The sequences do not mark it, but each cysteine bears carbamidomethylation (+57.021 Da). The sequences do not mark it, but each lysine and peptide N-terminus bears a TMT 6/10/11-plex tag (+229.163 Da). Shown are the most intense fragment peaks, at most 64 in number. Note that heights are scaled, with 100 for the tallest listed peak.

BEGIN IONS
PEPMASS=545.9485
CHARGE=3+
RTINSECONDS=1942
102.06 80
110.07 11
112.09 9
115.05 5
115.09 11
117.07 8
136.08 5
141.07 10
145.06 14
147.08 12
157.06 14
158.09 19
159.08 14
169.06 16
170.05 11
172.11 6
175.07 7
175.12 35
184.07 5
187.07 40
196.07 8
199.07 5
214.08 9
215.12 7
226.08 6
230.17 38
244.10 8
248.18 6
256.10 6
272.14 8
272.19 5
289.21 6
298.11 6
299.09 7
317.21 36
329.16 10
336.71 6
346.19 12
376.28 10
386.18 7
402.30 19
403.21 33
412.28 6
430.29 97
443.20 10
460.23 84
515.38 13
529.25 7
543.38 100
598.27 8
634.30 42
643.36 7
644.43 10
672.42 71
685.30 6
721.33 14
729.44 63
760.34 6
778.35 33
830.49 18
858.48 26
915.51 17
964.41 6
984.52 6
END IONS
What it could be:
* SLLEGEGSSSGGGGGR: very high
Molecular formula: C62[13C]4H111N20[15N]O27; Calculated mass: 1634.8063 Da; Precursor error: +10.6 ppm; Matched intensity: 88%; Bond coverage: 12 of 15; From protein: Keratin, type I cytoskeletal 10 (Krt10, P02535); Position in protein: 449-464; Stretches of unproven order: none
Annotated peaks: b3 543.38; b2 430.29; y6 460.23; imm. E 102.06; b4 672.42; b5 729.44; y8 634.30; internal-EG 187.07; tag ion 230.17; b1 317.21; y1 175.12; y5 403.21; y10 778.35; b6 858.48; y1-NH3 158.09; a2 402.30; a6 830.49; b7 915.51; internal-EG-H2O 169.06; internal-EG-CO 159.08; internal-GS 145.06; y9 721.33; internal-SS-H2O 157.06; a3 515.38; internal-SS-CO 147.08; y4 346.19; y6-NH3 443.20; a4 644.43; y4-NH3 329.16; imm. R-NH3 112.09; internal-GS-CO 117.07; internal-GEG 244.10; y3-NH3 272.14; internal-SS 175.07; y5-NH3 386.18; y2-NH3 215.12; y7-H2O 529.25; internal-GEG-H2O 226.08; y10-H2O 760.34; a1 289.21; b8-H2O 984.52; y12 964.41; b2-H2O 412.28; internal-GG 115.05

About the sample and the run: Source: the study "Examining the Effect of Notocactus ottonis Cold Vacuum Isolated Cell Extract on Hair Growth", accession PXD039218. Skin proteins extracted, FASP trypsin digestion, TMT 10-plex labelling, basic pH reversed-phase stage-tip fractionation into 12 fractions, LC-MS/MS on Q Exactive. Experimental condition: organism: Mus musculus; material: skin; treatment: vehicle (propylene glycol, ethanol, water); time: 1 week; fraction: 4. Peptides were produced with trypsin as the protease. Which instrument and fragmentation? Q Exactive and HCD.